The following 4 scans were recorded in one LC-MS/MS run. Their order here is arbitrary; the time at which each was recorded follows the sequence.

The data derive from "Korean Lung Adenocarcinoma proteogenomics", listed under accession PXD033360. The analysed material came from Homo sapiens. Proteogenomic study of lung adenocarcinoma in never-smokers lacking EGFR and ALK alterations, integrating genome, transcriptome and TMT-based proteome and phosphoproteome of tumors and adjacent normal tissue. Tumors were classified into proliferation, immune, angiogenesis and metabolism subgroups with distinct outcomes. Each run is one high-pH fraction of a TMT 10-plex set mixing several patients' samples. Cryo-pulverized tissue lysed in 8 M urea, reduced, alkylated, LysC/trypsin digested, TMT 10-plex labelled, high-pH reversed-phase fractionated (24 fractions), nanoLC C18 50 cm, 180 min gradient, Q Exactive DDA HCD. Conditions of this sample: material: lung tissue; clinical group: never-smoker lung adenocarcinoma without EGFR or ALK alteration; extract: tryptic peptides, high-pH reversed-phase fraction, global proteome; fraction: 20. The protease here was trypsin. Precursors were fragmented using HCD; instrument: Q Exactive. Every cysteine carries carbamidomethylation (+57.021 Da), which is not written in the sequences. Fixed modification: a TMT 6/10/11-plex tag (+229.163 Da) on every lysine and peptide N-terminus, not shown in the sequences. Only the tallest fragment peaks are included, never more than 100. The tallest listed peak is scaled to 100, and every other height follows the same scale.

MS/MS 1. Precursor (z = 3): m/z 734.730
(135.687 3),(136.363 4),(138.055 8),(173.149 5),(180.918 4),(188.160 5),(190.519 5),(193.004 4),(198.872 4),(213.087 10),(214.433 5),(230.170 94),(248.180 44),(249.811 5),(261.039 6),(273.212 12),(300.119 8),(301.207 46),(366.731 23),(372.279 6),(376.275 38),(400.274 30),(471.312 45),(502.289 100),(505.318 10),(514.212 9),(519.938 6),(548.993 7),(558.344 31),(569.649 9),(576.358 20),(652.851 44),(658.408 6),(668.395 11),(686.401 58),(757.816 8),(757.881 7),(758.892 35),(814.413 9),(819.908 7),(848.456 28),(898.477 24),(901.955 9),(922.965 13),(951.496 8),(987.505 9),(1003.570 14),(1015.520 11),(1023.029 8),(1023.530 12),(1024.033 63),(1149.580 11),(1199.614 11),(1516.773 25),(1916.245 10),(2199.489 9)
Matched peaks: 376.28 y1 +K, 505.32 y2 +E, 576.36 y3 +A, 366.73 y4^2+ +R, 1003.57 y7 +AAE, 502.29 y7^2+, 652.85 y10^2+ +SVD, 1516.77 y12 +PD, 758.89 y12^2+, 901.96 y15^2+ +ASQ, 951.50 y16^2+ +V, 301.21 b1 +A, 400.27 b2 +V, 471.31 b3 +A, 558.34 b4 +S, 686.40 b5 +Q, 898.48 b7 +PD, 1199.61 b10 +SVD, 814.41 y13-17^2+, 668.40 b5-18, 273.21 a1, 372.28 a2, 658.41 a5, 213.09 internal PD, 300.12 internal PDS, 514.21 internal PDSVD, 230.17 cleaved tag
Sequence: AVASQPDSVDAAERAEK, near certain
Eluted at 104.1 min

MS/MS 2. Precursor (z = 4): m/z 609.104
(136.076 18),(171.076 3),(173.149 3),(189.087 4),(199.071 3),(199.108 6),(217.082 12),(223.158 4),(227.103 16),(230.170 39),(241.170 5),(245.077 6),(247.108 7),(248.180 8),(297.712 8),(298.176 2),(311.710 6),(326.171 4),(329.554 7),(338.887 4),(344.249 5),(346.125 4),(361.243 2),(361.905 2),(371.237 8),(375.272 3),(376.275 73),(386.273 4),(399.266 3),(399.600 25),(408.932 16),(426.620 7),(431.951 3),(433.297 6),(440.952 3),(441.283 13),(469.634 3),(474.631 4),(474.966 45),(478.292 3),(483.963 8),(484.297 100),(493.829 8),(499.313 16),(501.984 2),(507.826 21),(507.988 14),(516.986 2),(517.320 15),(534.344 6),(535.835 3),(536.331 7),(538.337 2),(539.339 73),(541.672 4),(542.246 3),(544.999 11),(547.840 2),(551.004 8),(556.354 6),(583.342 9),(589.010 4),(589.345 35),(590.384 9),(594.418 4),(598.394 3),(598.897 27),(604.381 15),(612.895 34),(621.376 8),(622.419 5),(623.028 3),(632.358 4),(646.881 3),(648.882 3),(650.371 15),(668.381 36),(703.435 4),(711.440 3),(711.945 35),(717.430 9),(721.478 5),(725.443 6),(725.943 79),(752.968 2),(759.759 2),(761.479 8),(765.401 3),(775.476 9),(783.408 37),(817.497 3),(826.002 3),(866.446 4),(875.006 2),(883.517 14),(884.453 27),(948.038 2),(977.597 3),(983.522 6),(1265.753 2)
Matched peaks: 376.28 y1 +K, 539.34 y2 +Y, 668.38 y3 +E, 783.41 y4 +D, 884.45 y5 +T, 983.52 y6 +V, 386.27 b1 +R, 507.83 b5^2+, 338.89 b5^3+, 556.35 b6^2+ +P, 371.24 b6^3+, 612.90 b7^2+ +L, 408.93 b7^3+, 441.28 b8^3+ +P, 725.94 b9^2+ +E, 484.30 b9^3+, 775.48 b10^2+ +V, 517.32 b10^3+, 826.00 b11^2+ +T, 551.00 b11^3+, 883.52 b12^2+ +D, 589.35 b12^3+, 948.04 b13^2+ +E, 632.36 b13^3+, 650.37 y3-18, 765.40 y4-18, 866.45 y5-18, 499.31 b5-17^2+, 547.84 b6-17^2+, 604.38 b7-17^2+, 717.43 b9-17^2+, 875.01 b12-17^2+, 189.09 internal TD-28, 199.07 internal TD-18, 199.11 internal PE-28, 217.08 internal TD, 227.10 internal PE, 245.08 internal DE, 326.17 internal PEV, 346.13 internal TDE, 542.25 internal PEVTD, 136.08 imm(Y), 230.17 cleaved tag
Sequence: RSPSKPLPEVTDEYK, near certain
Eluted at 113.6 min

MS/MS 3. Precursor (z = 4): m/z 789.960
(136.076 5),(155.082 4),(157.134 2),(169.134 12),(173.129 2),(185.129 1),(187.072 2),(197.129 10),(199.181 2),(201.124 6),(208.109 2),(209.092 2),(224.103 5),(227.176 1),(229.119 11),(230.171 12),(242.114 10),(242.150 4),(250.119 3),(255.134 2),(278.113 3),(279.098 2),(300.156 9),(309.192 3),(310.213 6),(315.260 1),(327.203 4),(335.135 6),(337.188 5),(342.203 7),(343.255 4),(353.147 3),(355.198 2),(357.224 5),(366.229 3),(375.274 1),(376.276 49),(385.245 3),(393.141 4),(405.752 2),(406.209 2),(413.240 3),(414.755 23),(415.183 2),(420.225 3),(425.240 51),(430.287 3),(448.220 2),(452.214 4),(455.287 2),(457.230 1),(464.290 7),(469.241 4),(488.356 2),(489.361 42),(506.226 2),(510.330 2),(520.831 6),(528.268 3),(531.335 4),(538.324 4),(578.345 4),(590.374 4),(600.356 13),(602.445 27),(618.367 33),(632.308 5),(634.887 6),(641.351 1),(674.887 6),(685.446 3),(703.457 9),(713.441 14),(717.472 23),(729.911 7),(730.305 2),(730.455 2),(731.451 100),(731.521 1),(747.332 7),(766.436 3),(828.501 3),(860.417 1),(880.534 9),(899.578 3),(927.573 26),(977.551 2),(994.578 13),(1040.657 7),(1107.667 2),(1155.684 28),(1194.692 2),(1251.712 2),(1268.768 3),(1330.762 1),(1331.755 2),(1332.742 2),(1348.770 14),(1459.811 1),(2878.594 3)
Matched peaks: 376.28 y1 +K, 489.36 y2 +L, 602.45 y3 +L, 717.47 y4 +D, 880.53 y5 +Y, 994.58 y6 +N, 1107.67 y7 +I, 1194.69 y8 +S, 1251.71 y9 +G, 1348.77 y10 +P, 674.89 y10^2+, 343.26 b1 +I, 430.29 b2 +S, 531.34 b3 +T, 618.37 b4 +S, 731.45 b5 +L, 828.50 b6 +P, 927.57 b7 +V, 1040.66 b8 +L, 1155.68 b9 +D, 1268.77 b10 +L, 977.55 y6-17, 1330.76 y10-18, 1331.76 y10-17, 1459.81 y11-17, 729.91 y11-18^2+, 600.36 b4-18, 713.44 b5-18, 315.26 a1, 590.37 a4, 703.46 a5, 899.58 a7, 155.08 internal PG, 157.13 internal AI-28, 169.13 internal PV-28, 173.13 internal SL-28, 185.13 internal AI, 187.07 internal DA, 197.13 internal PV, 199.18 internal LI-28, 201.12 internal SL, 224.10 internal PGS-18, 227.18 internal LI, 229.12 internal LD, 242.11 internal PGS, 242.15 internal IQ, 250.12 internal NY-28, 278.11 internal NY, 279.10 internal YD, 300.16 internal IDA, 310.21 internal LPV, 342.20 internal LDL, 355.20 internal PGSI, 393.14 internal NYD, 413.24 internal LIDA, 425.24 internal PVLD, 455.29 internal LDLI, 457.23 internal DLID, 469.24 internal PGSIN, 506.23 internal INYD, 538.32 internal PVLDL, 632.31 internal PGSINY, 136.08 imm(Y), 230.17 cleaved tag
Sequence: ISTSLPVLDLIDAIQPGSINYDLLK, near certain
Eluted at 181.3 min

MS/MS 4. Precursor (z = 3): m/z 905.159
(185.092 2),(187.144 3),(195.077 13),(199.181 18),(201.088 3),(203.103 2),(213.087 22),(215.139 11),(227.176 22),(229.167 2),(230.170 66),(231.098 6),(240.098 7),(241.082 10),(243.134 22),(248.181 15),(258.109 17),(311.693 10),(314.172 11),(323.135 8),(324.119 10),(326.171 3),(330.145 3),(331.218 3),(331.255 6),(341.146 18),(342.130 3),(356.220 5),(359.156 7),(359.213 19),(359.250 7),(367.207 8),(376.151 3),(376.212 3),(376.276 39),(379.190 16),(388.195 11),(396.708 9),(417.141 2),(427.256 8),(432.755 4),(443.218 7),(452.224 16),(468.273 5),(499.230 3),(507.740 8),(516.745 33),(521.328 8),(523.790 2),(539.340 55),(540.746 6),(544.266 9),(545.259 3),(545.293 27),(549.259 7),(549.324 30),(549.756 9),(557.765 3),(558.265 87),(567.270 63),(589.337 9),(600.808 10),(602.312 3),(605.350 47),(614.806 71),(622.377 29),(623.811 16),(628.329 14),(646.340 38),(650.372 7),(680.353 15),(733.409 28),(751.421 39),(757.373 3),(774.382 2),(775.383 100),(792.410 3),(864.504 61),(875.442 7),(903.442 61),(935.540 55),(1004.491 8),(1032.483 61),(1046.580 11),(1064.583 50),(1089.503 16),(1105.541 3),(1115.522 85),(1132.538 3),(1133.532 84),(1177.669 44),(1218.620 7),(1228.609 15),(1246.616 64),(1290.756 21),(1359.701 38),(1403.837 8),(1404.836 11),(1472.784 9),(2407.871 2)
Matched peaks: 376.28 y1 +K, 539.34 y2 +Y, 359.21 b1 +E, 545.29 b2 +W, 646.34 b3 +T, 775.38 b4 +E, 903.44 b5 +Q, 1032.48 b6 +E, 1133.53 b7 +T, 1246.62 b8 +L, 1359.70 b9 +L, 1472.78 b10 +L, 359.25 y1-17, 521.33 y2-18, 622.38 y3-64, 751.42 y4-64, 864.50 y5-64, 935.54 y6-64, 1064.58 y7-64, 1177.67 y8-64, 1290.76 y9-64, 1403.84 y10-64, 628.33 b3-18, 757.37 b4-18, 1115.52 b7-18, 1228.61 b8-18, 331.22 a1, 875.44 a5, 1004.49 a6, 1105.54 a7, 1218.62 a8, 314.17 internal LEA, 341.15 internal TEQ-18, 356.22 internal LLE, 359.16 internal TEQ, 427.26 internal LLEA, 230.17 cleaved tag, 1404.84 y10-64 13C
Sequence: EWTEQETLLLLEALEM[+15.9949]YK, very likely
Eluted at 179.8 min